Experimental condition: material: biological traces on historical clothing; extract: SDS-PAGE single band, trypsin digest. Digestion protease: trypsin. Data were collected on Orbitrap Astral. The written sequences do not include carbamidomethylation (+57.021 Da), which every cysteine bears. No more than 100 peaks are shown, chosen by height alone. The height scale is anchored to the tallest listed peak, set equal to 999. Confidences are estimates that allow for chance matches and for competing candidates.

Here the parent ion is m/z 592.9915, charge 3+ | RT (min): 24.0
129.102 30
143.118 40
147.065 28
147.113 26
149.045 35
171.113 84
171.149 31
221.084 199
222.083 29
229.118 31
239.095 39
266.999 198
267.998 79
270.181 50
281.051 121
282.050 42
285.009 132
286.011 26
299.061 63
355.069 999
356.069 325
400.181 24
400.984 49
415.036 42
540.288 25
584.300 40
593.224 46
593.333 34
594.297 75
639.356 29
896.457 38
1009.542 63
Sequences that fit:
#1 VAVVENGVLQEVHVER [90%]
Modified residues: none | Explained intensity: 11% | Backbone bonds with an ion: 6 of 15 | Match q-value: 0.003 | Neutral mass: 1775.953 Da
Fragment matches: a2 (143.118), b2 (171.113), b3 (270.181), y4 (540.288), y5 (639.356), y7 (896.457), y8 (1009.542)